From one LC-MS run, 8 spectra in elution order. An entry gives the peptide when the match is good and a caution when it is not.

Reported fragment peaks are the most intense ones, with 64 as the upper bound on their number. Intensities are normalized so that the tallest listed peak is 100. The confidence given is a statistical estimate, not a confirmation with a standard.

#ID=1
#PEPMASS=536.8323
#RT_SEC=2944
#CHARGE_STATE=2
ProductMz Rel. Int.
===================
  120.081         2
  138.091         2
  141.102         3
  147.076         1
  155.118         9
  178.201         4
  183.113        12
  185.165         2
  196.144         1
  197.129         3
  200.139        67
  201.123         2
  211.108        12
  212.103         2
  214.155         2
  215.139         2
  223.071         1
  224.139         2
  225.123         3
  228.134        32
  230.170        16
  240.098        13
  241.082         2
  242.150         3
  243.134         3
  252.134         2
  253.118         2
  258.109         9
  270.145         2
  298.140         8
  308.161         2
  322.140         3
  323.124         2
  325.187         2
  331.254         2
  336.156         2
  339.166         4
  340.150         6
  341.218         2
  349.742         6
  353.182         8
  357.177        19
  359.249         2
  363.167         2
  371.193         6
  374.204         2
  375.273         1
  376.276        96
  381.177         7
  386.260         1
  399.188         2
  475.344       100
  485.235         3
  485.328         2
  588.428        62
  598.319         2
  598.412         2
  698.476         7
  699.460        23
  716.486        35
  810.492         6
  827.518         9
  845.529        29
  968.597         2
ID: NLEQLVK[+229.1629]
Reliability: weak
Alternatives: NLEQIVK[+229.1629], weak
I/L variants: identical fragment masses.
Measured neutral mass: 1071.650 Da
Annotation (first sequence):
a2+ 200.14
b2-NH3+ 211.11
int(QL-CO) 214.16
int(LE-CO) 215.14
int(LE-H2O) 225.12
b2+ 228.13
whole tag 230.17
int(EQ-H2O) 240.10
int(QL) 242.15
int(LE) 243.13
int(EQ) 258.11
b3-H2O+ 339.17
b3-NH3+ 340.15
int(QLV) 341.22
int(LEQ-H2O) 353.18
b3+ 357.18
y1-NH3+ 359.25
int(LEQ) 371.19
y1+ 376.28
y2+ 475.34
b4+ 485.24
y3+ 588.43
b5+ 598.32
y4-H2O+ 698.48
y4-NH3+ 699.46
y4+ 716.49
y5-H2O+ 827.52
y5+ 845.53

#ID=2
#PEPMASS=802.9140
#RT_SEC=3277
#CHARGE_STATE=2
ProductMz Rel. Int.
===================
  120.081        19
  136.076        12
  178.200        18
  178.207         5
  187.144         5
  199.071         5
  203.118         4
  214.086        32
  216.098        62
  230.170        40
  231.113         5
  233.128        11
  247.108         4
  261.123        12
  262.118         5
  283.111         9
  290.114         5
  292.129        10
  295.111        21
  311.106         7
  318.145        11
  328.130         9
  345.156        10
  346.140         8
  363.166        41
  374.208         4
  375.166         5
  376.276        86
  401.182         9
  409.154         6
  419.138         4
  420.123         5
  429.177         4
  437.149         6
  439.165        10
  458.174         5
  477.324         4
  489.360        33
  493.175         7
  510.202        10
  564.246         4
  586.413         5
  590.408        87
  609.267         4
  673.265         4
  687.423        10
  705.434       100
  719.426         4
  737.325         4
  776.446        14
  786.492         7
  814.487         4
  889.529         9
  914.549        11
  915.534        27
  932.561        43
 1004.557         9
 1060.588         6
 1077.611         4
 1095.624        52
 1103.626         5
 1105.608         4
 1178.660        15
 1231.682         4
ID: TNFM[+15.9949]YQVDTLK[+229.1629]
Reliability: very strong
Chemical formula: C69[13C]4H114N15[15N]O22S
Error: +1.0 ppm
Bonds covered: 8 of 10
Protein: Leucine-rich repeat flightless-interacting protein 1 (Lrrfip1, Q3UZ39)
Protein positions: 130-140
Measured neutral mass: 1603.813 Da
Residues whose order the peaks leave open: T1-N2, Q6-V7
Annotation:
imm F 120.08
imm Y 136.08
b2-NH3+ 199.07
b2+ 216.10
whole tag 230.17
int(NF) 262.12
int(M[+15.9949]Y-CO) 283.11
int(YQ) 292.13
int(FM[+15.9949]) 295.11
int(M[+15.9949]Y) 311.11
b3-H2O+ 345.16
b3-NH3+ 346.14
b3+ 363.17
y1+ 376.28
int(NFM[+15.9949]) 409.15
int(M[+15.9949]YQ) 439.17
int(FM[+15.9949]Y) 458.17
y2+ 489.36
b4-NH3+ 493.18
b4+ 510.20
y3+ 590.41
b5-CH4SO+ 609.27
b5+ 673.27
y4-H2O+ 687.42
y4+ 705.43
b6-CH4SO+ 737.33
y5-H2O+ 786.49
y6-H2O+ 914.55
y6-NH3+ 915.53
y6+ 932.56
y7-H2O+ 1077.61
y7+ 1095.62
y8-CH4SO+ 1178.66

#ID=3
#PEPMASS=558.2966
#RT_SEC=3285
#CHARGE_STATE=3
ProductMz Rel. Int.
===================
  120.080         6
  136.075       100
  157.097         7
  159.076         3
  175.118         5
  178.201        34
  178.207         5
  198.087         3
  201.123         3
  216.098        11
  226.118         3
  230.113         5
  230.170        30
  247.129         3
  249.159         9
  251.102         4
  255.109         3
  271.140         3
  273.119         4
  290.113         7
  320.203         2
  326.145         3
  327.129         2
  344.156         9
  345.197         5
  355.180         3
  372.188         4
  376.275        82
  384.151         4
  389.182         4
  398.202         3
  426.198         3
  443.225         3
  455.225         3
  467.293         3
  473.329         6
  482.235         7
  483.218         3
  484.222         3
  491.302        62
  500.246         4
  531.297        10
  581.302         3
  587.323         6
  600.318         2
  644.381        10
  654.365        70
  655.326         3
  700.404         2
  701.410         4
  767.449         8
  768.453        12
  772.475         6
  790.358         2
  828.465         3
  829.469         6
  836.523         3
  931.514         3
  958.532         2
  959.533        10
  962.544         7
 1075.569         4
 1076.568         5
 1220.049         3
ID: GVNTGAVGSYIYDK[+229.1629]
Reliability: very strong
Chemical formula: C72[13C]4H118N17[15N]O24
Error: +0.5 ppm
Bonds covered: 8 of 13
Protein: Cysteine-rich protein 2 (Crip2, Q9DCT8)
Protein positions: 187-200
Measured neutral mass: 1671.868 Da
Residues whose order the peaks leave open: G1-V2, G5-A6, V7-Y10
Annotation:
imm Y 136.08
b2+ 157.10
int(TG) 159.08
int(NT-H2O) 198.09
int(NT) 216.10
int(TGA) 230.11
whole tag 230.17
int(SY) 251.10
int(NTG-H2O) 255.11
b3+ 271.14
int(NTG) 273.12
int(NTGA) 344.16
b4+ 372.19
y1+ 376.28
b6-H2O+ 482.24
b6-NH3+ 483.22
y2+ 491.30
b6+ 500.25
b7-H2O+ 581.30
y8++ 587.32
y3+ 654.37
y4+ 767.45

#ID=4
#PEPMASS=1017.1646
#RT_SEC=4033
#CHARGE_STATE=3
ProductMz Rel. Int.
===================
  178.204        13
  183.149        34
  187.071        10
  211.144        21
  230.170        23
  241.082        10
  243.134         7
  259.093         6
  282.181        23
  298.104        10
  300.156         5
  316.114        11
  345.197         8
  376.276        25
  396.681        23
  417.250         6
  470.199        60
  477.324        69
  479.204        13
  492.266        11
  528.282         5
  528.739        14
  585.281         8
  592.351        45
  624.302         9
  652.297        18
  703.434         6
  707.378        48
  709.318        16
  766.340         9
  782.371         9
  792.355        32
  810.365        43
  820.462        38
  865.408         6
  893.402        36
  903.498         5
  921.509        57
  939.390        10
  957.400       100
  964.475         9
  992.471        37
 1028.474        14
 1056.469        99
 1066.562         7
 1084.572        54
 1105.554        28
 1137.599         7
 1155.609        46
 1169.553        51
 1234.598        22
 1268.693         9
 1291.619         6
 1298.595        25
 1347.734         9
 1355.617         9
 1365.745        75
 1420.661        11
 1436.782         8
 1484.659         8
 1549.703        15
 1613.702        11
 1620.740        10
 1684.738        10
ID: [+229.1629]-DFC[+57.0215]GTM[+15.9949]VIEGEEAPIAYTLDDTK[+229.1629]
Reliability: very strong
Chemical formula: C127[13C]8H211N27[15N]2O46S2
Error: +0.2 ppm
Bonds covered: 22 of 22
Protein: Amine oxidase [flavin-containing] B (Maob, Q8BW75)
Protein positions: 310-332
Measured neutral mass: 3048.472 Da
Residues whose order the peaks leave open: none
Annotation:
int(PI-CO) 183.15
int(EG) 187.07
int(PI) 211.14
whole tag 230.17
int(EE-H2O) 241.08
int(IE) 243.13
int(EE) 259.09
int(API) 282.18
int(EGE-H2O) 298.10
int(IEG) 300.16
int(EGE) 316.11
b1+ 345.20
y1+ 376.28
y2+ 477.32
b2+ 492.27
y3+ 592.35
a3+ 624.30
b3+ 652.30
y4+ 707.38
b4+ 709.32
a5+ 782.37
b5-H2O+ 792.36
b5+ 810.37
y5+ 820.46
b6-CH4SO+ 893.40
y6-H2O+ 903.50
y6+ 921.51
b6-H2O+ 939.39
b6+ 957.40
b7-CH4SO+ 992.47
a7+ 1028.47
b7+ 1056.47
y7-H2O+ 1066.56
y7+ 1084.57
b8-CH4SO+ 1105.55
y8-H2O+ 1137.60
y8+ 1155.61
b8+ 1169.55
b9-CH4SO+ 1234.60
y9+ 1268.69
b10-CH4SO+ 1291.62
b9+ 1298.60
y10-H2O+ 1347.73
b10+ 1355.62
y10+ 1365.75
b11-CH4SO+ 1420.66
y11+ 1436.78
b11+ 1484.66
b12-CH4SO+ 1549.70
b12+ 1613.70
b13-CH4SO+ 1620.74
b13+ 1684.74

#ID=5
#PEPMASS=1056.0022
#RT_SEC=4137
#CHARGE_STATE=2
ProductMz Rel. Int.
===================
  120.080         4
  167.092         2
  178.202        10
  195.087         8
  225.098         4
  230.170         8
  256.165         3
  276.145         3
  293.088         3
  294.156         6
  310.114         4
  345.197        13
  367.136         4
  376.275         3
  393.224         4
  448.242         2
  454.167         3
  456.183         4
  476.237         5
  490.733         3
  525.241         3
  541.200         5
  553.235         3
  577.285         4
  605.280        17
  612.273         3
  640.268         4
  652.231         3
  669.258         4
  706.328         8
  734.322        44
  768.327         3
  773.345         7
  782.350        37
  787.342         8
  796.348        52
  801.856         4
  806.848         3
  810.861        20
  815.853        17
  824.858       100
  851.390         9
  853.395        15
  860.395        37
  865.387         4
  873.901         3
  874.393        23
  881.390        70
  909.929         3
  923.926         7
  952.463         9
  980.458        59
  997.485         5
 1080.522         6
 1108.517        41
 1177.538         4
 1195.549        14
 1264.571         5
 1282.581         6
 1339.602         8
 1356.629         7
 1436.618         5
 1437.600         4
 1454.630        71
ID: [+229.1629]-DMEEFVQSSGDHGVVVF
Reliability: very strong
Chemical formula: C90[13C]4H140N21[15N]O31S
Error: +0.9 ppm
Bonds covered: 15 of 16
Measured neutral mass: 2109.990 Da
Residues whose order the peaks leave open: V16-F17
Annotation:
imm F 120.08
int(HG-CO) 167.09
int(HG) 195.09
whole tag 230.17
int(GVV) 256.17
int(HGV) 294.16
int(GDH) 310.11
b1+ 345.20
int(GDHG) 367.14
int(HGVV) 393.22
a2+ 448.24
b2+ 476.24
a3+ 577.29
b3+ 605.28
a4+ 706.33
b4+ 734.32
b12-H2O++ 787.34
b12++ 796.35
b13-H2O++ 815.85
b13++ 824.86
a5+ 853.40
b14-H2O++ 865.39
b14++ 874.39
b5+ 881.39
b15++ 923.93
a6+ 952.46
b6+ 980.46
a7+ 1080.52
b7+ 1108.52
b8-H2O+ 1177.54
b8+ 1195.55
b9-H2O+ 1264.57
b9+ 1282.58
b10+ 1339.60
b11-H2O+ 1436.62
b11-NH3+ 1437.60
b11+ 1454.63

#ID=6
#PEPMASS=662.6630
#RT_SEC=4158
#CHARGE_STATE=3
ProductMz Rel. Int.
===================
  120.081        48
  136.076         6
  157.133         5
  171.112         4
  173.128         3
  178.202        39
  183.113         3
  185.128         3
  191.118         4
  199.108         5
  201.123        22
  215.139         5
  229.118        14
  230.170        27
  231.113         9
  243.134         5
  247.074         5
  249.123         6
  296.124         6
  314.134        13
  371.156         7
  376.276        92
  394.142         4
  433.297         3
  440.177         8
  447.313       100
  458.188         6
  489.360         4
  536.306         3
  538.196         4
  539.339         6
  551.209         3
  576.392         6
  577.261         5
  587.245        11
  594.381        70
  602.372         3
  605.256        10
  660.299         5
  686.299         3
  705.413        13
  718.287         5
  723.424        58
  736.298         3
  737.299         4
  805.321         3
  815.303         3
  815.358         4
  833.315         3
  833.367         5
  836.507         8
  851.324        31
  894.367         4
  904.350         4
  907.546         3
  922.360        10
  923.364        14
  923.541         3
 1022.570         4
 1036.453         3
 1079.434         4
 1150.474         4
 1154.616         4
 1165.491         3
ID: VEPTDGSFMDAIEFAK[+229.1629]
Reliability: very strong
Chemical formula: C86[13C]4H137N18[15N]O29S
Error: +0.8 ppm
Bonds covered: 10 of 15
Protein: Hydroxyacid-oxoacid transhydrogenase, mitochondrial (Adhfe1, Q8R0N6)
Protein positions: 110-125
Measured neutral mass: 1984.967 Da
Residues whose order the peaks leave open: V1-E2, P3-S7
Annotation:
imm F 120.08
int(AI-CO) 157.13
int(PT-CO) 171.11
int(AI) 185.13
int(PT) 199.11
a2+ 201.12
int(IE-CO) 215.14
b2+ 229.12
whole tag 230.17
int(IE) 243.13
int(MD) 247.07
int(PTD-H2O) 296.12
int(PTD) 314.13
int(PTDG) 371.16
y1+ 376.28
int(FMD) 394.14
y2+ 447.31
int(PTDGS) 458.19
y3+ 594.38
int(PTDGSF) 605.26
b7+ 686.30
y4-H2O+ 705.41
y4+ 723.42
b8-H2O+ 815.36
b8+ 833.37
y5+ 836.51
y6+ 907.55
y7+ 1022.57
b10+ 1079.43
b11+ 1150.47

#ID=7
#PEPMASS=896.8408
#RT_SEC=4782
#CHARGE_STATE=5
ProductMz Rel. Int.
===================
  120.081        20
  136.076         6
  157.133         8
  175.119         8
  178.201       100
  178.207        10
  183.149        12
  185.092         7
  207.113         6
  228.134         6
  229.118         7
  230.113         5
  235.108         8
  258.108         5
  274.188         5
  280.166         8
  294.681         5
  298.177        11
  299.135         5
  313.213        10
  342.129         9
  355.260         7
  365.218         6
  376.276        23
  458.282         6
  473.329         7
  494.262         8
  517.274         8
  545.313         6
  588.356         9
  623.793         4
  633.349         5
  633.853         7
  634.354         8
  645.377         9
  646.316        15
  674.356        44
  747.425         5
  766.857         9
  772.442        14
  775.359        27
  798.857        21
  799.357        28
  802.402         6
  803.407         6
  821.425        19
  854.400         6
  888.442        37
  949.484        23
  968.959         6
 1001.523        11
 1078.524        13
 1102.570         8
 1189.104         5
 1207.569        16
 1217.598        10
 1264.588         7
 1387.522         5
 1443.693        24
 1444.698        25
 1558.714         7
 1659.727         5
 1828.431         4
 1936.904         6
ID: [+229.1629]-EVSEFQEEGM[+15.9949]NAINLPLSPISFELDPEDTLLEENEVR at M+2
Reliability: very strong
Chemical formula: C192[13C]4H306N45[15N]O71S
Bonds covered: 20 of 36
Protein: Alpha-parvin (Parva, Q9EPC1)
Protein positions: 45-81
Measured neutral mass: 4479.168 Da (M+2 peak)
Residues whose order the peaks leave open: E1-V2, M10-L15, P16-L24, P26-E27, N34-E35
Annotation:
imm F 120.08
y1+ 175.12
int(SP) 185.09
int(SF-CO) 207.11
int(IN) 228.13
int(LD) 229.12
int(QE-CO) 230.11
int(SF) 235.11
int(QE) 258.11
y2+ 274.19
int(PLS-H2O) 280.17
int(PLS) 298.18
int(DPE) 342.13
b2+ 458.28
y4+ 517.27
b3+ 545.31
y5+ 646.32
b4+ 674.36
y6+ 775.36
b5-H2O+ 803.41
b5+ 821.43
y7+ 888.44
b6+ 949.48
y8+ 1001.52
b7+ 1078.52
y9+ 1102.57
b8+ 1207.57
y10+ 1217.60
b9+ 1264.59
y12+ 1443.69
y12+ 13C 1444.70
y13+ 1558.71
b15+ 1936.90

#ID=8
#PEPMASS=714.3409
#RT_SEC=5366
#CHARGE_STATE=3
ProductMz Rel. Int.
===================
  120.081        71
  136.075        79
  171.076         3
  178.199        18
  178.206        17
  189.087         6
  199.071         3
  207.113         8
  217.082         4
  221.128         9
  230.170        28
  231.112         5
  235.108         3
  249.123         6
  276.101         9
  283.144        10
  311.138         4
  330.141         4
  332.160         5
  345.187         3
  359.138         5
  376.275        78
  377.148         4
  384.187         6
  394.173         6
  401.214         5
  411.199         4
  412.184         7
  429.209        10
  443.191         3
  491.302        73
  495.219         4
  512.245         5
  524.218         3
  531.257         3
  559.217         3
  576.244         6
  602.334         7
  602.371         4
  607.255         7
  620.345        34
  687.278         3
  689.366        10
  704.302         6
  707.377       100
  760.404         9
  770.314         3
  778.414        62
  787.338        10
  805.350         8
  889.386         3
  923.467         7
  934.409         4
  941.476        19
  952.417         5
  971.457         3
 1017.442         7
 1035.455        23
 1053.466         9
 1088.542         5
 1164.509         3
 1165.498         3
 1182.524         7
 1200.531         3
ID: AGSNVM[+15.9949]QTFTFYASEDK[+229.1629]
Reliability: very strong
Chemical formula: C91[13C]4H142N21[15N]O32S
Error: +1.1 ppm
Bonds covered: 13 of 16
Measured neutral mass: 2140.001 Da
Residues whose order the peaks leave open: A1-N4
Annotation:
imm F 120.08
imm Y 136.08
int(SE-CO) 189.09
int(SE-H2O) 199.07
int(YA-CO) 207.11
int(SE) 217.08
int(TF-CO) 221.13
whole tag 230.17
int(TF-H2O) 231.11
int(YA) 235.11
int(TF) 249.12
int(M[+15.9949]Q) 276.10
int(FY-CO) 283.14
int(FY) 311.14
b4+ 330.14
y4-H2O++ 345.19
int(M[+15.9949]QT-H2O) 359.14
y1+ 376.28
int(M[+15.9949]QT) 377.15
a5+ 401.21
b5-H2O+ 411.20
b5-NH3+ 412.18
b5+ 429.21
y2+ 491.30
b6-CH4SO+ 512.25
int(M[+15.9949]QTF) 524.22
b6-NH3+ 559.22
b6+ 576.24
y3-H2O+ 602.33
y3+ 620.35
b7-NH3+ 687.28
y4-H2O+ 689.37
b7+ 704.30
y4+ 707.38
y5-H2O+ 760.40
y5+ 778.41
b8-H2O+ 787.34
b8+ 805.35
y6-H2O+ 923.47
b9-H2O+ 934.41
y6+ 941.48
b9+ 952.42
b10-H2O+ 1035.46
b10+ 1053.47
y7+ 1088.54
b11-H2O+ 1182.52
b11+ 1200.53

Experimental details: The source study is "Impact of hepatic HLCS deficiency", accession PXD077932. Organism(s): Mus musculus. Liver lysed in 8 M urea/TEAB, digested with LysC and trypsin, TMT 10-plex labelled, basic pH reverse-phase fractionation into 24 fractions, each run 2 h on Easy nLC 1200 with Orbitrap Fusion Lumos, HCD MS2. Sample conditions: run type: fraction series; material: liver; genotype: Hlcs floxed; time: 24 h fasted; tmt mix: eGFP-injected control and iCre-injected Hlcs liver knockout; fraction: 17. Digestion protease: trypsin. Fragmentation was carried out by HCD, with Orbitrap Fusion Lumos as the instrument.